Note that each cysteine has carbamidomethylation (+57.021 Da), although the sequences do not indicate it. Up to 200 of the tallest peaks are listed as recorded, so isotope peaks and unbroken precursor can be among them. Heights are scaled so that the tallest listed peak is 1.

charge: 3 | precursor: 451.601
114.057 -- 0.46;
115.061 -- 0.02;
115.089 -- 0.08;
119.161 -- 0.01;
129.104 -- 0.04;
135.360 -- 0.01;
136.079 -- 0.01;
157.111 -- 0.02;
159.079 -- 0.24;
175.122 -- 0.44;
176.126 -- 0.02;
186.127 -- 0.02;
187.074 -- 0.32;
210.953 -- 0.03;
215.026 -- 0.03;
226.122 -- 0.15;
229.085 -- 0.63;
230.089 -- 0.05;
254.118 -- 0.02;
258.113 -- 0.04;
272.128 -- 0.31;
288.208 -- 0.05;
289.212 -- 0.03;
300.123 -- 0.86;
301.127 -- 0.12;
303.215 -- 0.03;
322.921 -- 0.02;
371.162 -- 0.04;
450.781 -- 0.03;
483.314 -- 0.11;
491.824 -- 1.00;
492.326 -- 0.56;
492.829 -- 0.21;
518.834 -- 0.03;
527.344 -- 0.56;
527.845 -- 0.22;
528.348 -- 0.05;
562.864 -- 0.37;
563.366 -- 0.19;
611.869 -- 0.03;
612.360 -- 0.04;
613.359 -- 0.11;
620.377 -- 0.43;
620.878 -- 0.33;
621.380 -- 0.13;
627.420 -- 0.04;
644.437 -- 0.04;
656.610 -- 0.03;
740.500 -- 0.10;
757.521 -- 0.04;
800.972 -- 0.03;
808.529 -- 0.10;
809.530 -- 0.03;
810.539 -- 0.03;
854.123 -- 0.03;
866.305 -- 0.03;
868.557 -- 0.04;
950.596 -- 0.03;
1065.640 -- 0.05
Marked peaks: y8²⁺ (491.82) | b3 (300.12) | b2 (229.09) | y8²⁺ isotope (492.33) | y9²⁺ (527.34) | b1 (114.06) | y1 (175.12) | y11²⁺ (620.38) | y10²⁺ (562.86) | y11²⁺ isotope (620.88) | internal DA (187.07) | a3 (272.13) | internal DA-CO (159.08) | y9²⁺ isotope (527.85) | y8²⁺ 2nd isotope (492.83) | y10²⁺ isotope (563.37) | internal PQ (226.12) | y11²⁺ 2nd isotope (621.38) | b3 isotope (301.13) | y8-NH3²⁺ (483.31) | y6-NH3 (740.50) | b2 isotope (230.09) | y9²⁺ 2nd isotope (528.35) | y7-NH3 (868.56) | y6 (757.52) | b4 (371.16) | internal DAA (258.11) | y5 (644.44) | y5-NH3 (627.42) | y2 (303.22) | y11-NH3²⁺ (611.87) | y9-NH3²⁺ (518.83) | y1-H2O (157.11) | y1 isotope (176.13) | internal GK (186.13) | b1 isotope (115.06)
Putative peptide: [+42.0106]-ADAAPQLGKRKR
P(correct): 99%
PTMs: acetylation on the N-terminus | Monoisotopic mass: 1351.7684 Da | Taxon: Homo sapiens | Measured neutral mass: 1351.781 Da

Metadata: Organism of origin: Homo sapiens. Proteins were subjected to digestion with trypsin. Ion dissociation was performed by HCD.